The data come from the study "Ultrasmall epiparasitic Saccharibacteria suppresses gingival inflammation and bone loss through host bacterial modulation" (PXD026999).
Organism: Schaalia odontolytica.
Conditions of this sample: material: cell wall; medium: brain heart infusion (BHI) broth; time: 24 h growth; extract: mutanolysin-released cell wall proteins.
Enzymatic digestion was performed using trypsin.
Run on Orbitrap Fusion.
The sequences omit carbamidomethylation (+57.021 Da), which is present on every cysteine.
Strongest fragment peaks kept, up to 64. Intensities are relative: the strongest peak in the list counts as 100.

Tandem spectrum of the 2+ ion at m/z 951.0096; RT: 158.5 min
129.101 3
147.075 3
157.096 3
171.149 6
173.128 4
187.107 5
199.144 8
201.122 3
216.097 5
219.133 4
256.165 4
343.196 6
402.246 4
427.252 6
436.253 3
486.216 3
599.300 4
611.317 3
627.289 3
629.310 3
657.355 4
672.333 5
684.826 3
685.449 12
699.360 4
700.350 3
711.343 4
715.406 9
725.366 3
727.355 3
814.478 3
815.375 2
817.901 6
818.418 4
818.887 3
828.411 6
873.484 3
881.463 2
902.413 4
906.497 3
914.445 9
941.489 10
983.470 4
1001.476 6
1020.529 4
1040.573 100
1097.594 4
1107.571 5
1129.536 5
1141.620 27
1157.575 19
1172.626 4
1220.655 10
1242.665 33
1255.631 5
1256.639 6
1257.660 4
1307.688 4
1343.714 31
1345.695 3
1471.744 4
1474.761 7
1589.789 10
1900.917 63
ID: VVIDMTTTPEVALEINR
Estimated confidence: secure
Alternative assignments: -
Modifications: none | Chemical formula: C82H141N21O28S | Species: Schaalia odontolytica | Stretches of unproven order: P9-E10, A12-E14, I15-R17
Peaks accounted for: 402.25 [y3]; 715.41 [y6]; 814.48 [y7]; 1040.57 [y9]; 1141.62 [y10]; 1242.67 [y11]; 1343.71 [y12]; 1474.76 [y13]; 1589.79 [y14]; 199.14 [b2]; 427.25 [b4]; 171.15 [a2]